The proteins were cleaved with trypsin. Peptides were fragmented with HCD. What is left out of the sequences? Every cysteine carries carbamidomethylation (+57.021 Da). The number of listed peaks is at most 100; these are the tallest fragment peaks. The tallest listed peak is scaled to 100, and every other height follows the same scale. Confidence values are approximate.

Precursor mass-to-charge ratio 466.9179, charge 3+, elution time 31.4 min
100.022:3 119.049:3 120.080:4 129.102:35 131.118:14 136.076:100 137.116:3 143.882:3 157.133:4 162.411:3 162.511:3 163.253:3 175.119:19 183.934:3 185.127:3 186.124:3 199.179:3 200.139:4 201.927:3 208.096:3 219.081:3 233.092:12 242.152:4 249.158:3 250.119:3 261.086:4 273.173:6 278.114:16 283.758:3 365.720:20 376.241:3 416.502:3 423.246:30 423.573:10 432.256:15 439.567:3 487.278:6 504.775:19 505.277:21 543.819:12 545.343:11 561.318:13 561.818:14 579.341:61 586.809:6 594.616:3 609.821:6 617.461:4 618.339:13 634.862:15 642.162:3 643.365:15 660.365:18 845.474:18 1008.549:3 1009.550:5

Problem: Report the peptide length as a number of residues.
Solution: 11 residues long.

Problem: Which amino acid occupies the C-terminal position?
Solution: R = arginine.

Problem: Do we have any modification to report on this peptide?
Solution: Nope.

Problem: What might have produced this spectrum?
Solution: YNLYGKDIKER
Certainty: 0.99
Other contenders: none

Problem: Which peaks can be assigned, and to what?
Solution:
136.076 → imm. Y
175.119 → y1
186.124 → internal GK
250.119 → a2
261.086 → b2-NH3
273.173 → y4++
278.114 → b2
423.246 → y7++
432.256 → y3
504.775 → y8++
505.277 → y8++ M+1
545.343 → y4
561.318 → y9++
561.818 → y9++ M+1
609.821 → y10-NH3++
618.339 → y10++
660.365 → y5
845.474 → y7
1008.549 → y8

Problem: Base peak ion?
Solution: m/z 136.076 is imm. Y: the immonium ion of tyrosine.

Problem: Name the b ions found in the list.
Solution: b2.